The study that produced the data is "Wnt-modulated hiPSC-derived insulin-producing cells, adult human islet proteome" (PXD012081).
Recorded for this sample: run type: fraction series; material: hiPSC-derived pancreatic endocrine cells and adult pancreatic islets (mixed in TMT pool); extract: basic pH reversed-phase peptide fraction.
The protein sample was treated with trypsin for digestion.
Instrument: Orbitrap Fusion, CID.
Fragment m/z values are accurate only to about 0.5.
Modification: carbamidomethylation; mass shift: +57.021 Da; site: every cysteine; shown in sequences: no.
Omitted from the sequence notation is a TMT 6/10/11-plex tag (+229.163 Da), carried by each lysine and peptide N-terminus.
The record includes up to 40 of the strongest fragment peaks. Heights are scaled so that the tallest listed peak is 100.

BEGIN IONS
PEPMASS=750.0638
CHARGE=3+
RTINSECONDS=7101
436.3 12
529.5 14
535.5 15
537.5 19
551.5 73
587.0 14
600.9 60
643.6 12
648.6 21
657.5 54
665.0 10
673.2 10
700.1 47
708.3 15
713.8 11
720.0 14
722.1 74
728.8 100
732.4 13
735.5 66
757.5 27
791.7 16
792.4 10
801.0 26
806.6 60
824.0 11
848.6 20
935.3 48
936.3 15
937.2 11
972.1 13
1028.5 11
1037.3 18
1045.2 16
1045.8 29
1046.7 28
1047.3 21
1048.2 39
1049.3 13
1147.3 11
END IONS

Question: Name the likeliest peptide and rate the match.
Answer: VQREETEVLEASLCSLR (99%)

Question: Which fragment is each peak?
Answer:
m/z 722.1: b10^2
m/z 551.5: b7^2
m/z 735.5: y6
m/z 806.6: y7
m/z 600.9: b8^2
m/z 657.5: b9^2
m/z 757.5: b11^2
m/z 801.0: b12^2
m/z 648.6: y5 or b9-H2O^2
m/z 848.6: b13-H2O^2
m/z 535.5: y4
m/z 972.1: b15-H2O^2
m/z 436.3: b5^2

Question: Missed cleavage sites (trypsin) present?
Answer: 1, located after R3.

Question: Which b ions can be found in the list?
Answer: b5, b7, b8, b9, b10, b11 and b12.